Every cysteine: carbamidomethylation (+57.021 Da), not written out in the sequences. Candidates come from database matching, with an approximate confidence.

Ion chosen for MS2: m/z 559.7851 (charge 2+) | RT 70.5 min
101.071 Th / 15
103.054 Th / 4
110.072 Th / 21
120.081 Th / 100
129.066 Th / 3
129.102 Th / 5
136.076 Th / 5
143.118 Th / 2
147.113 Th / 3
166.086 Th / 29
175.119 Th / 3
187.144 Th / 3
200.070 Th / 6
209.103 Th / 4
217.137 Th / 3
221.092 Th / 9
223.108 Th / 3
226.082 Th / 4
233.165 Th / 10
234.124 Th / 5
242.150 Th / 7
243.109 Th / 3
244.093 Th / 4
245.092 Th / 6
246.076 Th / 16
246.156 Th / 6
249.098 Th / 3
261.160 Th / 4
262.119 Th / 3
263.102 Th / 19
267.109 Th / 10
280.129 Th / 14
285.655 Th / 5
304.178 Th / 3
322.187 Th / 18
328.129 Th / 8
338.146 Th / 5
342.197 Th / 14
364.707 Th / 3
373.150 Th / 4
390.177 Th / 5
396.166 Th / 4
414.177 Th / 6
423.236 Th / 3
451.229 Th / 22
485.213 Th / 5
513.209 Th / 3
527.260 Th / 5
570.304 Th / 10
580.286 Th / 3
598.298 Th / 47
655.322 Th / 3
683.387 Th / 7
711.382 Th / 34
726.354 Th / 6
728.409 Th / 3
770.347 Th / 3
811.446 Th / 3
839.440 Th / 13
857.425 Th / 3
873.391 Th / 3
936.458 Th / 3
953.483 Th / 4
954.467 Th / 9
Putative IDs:
* LAHEFLQNF	secure, 99%
Molecular formula: C53H75N13O14; Monoisotopic mass: 1117.5556 Da; Cleavages seen: 6 of 8; Neutral mass: 1117.556 Da; Termini: one end was not made by the enzyme; Order not shown by the fragments: L1-H3
Explained peaks: y1 (166.086), y2 (280.129), b3 (322.187), b4 (451.229), b5 (598.298), b6 (711.382), b7 (839.440), b8 (953.483), y2-H2O (262.119), y2-NH3 (263.102), y3-H2O (390.177), b3-H2O (304.178), b5-H2O (580.286), b8-NH3 (936.458), a4 (423.236), a5 (570.304), a6 (683.387), a7 (811.446), internal AH (209.103), internal FL-CO (233.165), internal LQ (242.150), internal QN (243.109), internal HE-H2O (249.098), internal FL (261.160), internal HE (267.109), internal AHE (338.146), internal HEF-H2O (396.166), internal HEF (414.177), internal AHEF (485.213), internal HEFL (527.260), Imm-Q (101.071), Imm-H (110.072), Imm-F (120.081)

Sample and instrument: Sample species: Sus scrofa domesticus. The sample: material: cerebellar synaptosome AMPA receptor complexes; treatment: GluA4 nanobody (Nb74) pull-down. Enzyme: trypsin. Data were collected with HCD fragmentation on Q Exactive Plus.